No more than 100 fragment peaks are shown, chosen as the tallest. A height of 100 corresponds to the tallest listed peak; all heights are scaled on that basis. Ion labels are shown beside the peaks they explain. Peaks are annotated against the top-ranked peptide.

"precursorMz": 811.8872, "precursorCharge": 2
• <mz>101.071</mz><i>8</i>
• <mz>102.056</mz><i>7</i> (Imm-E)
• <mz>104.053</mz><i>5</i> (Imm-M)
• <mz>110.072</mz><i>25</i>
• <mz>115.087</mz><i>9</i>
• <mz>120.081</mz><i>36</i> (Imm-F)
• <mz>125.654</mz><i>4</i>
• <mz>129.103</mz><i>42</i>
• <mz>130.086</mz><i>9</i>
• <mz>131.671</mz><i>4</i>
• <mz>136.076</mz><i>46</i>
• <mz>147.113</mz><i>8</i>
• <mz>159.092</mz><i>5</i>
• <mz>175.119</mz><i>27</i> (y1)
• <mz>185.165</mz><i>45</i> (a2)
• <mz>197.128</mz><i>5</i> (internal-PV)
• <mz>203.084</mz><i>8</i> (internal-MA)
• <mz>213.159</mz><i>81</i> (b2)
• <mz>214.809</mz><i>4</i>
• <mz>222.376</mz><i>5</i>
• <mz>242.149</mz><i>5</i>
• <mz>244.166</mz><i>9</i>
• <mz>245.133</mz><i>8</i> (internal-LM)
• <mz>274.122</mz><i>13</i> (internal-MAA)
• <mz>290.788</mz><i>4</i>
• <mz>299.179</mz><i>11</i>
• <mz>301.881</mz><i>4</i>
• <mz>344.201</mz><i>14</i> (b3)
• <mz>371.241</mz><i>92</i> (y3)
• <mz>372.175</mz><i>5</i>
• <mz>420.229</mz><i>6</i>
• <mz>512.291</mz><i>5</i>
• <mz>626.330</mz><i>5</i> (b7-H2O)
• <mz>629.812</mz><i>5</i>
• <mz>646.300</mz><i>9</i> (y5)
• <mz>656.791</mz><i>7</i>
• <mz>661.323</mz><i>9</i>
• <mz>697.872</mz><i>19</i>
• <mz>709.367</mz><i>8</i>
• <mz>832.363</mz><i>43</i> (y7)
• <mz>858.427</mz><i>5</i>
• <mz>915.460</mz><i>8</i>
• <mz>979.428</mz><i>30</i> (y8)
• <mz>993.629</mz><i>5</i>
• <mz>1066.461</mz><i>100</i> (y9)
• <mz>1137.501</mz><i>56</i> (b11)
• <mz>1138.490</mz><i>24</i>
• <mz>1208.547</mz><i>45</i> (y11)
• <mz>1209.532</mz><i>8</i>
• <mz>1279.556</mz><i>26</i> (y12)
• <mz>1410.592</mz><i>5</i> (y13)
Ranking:
  VLMAAASFGEC(+57.02)DPVR	secure
Precursor error: +0.4 ppm | Explained intensity: 68% | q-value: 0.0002 | Precursor neutral mass: 1621.760 Da

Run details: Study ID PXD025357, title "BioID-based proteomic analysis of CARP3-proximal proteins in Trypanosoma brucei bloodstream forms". Species: Trypanosoma brucei. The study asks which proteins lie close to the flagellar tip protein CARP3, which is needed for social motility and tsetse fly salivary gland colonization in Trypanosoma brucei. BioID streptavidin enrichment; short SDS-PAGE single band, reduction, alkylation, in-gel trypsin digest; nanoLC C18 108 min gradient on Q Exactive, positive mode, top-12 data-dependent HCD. Protease for the digest: trypsin. Spectrometer: Q Exactive. Note that fragments of known charge are reported as if singly charged.